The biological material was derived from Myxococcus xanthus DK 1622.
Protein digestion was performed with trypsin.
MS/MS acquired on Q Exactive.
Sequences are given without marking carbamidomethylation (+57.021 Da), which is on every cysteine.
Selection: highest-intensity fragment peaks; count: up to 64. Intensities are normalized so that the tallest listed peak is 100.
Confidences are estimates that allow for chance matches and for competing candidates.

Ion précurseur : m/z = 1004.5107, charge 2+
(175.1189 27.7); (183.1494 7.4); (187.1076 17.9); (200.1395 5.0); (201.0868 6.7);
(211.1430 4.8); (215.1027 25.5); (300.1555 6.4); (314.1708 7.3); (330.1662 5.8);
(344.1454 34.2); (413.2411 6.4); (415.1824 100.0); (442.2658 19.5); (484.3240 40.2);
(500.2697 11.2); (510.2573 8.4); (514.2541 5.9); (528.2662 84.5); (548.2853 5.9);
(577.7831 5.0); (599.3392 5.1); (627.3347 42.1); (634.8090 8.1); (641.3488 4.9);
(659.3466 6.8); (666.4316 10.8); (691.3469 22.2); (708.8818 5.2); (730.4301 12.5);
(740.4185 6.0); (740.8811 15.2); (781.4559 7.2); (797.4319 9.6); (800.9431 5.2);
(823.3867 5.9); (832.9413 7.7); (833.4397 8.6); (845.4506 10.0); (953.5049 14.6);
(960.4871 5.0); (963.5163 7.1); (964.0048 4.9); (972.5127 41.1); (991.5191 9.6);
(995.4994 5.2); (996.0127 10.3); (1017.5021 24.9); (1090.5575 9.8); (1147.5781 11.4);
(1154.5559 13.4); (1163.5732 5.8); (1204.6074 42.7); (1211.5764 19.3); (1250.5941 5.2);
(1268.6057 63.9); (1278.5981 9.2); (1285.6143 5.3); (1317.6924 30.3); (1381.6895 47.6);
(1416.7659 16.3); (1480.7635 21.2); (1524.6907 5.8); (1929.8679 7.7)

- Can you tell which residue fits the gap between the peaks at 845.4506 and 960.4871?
  The step is 115.0365; aspartate (D) has residue mass 115.0269 and matches it.

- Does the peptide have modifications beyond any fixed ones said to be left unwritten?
  Yes, list oxidation on M14.

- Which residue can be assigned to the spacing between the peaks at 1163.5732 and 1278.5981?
  Gap of 115.0249 observed, consistent with residue mass 115.0269 for aspartate (D).

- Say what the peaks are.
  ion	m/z
y(1)	175.1189
y(4)	484.3240
y(6)	730.4301
y(7)	845.4506
y(8)	960.4871
y(9)	1017.5021
y(10)	1154.5559
y(10)++	577.7831
y(11)	1211.5764
y(12)	1268.6057
y(12)++	634.8090
y(13)	1381.6895
y(13)++	691.3469
y(14)	1480.7635
y(14)++	740.8811
y(16)++	832.9413
b(2)	215.1027
b(3)	344.1454
b(4)	415.1824
b(5)	528.2662
b(6)	627.3347
b(7)	740.4185
b(8)	797.4319
b(10)	991.5191
b(12)	1163.5732
b(13)	1278.5981
b(15)	1524.6907
y(6)-CH4SO	666.4316
y(7)-CH4SO	781.4559
y(9)-CH4SO	953.5049
y(10)-CH4SO	1090.5575
y(11)-CH4SO	1147.5781
y(12)-CH4SO	1204.6074
y(12)-H2O	1250.5941
y(13)-CH4SO	1317.6924
y(13)-CH4SO++	659.3466
y(14)-CH4SO	1416.7659
y(14)-CH4SO++	708.8818
y(16)-CH4SO++	800.9431
b(5)-H2O	510.2573
a(2)	187.1076
a(5)	500.2697
a(6)	599.3392
precursor-CH4SO++	972.5127
precursor-H2O++	995.4994
int PL-CO	183.1494
int EA	201.0868
int PL	211.1430
int VEA	300.1555
int EAL	314.1708
int VEAL	413.2411
y(16)++ isotope	833.4397

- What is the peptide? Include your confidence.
  DVEALVLGGHGDDM(+15.99)VPLVR, confident, 99%

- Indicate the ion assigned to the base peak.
  The peak at m/z 415.1824 belongs to b(4), i.e. the first 4 residues (DVEA), charge 1+.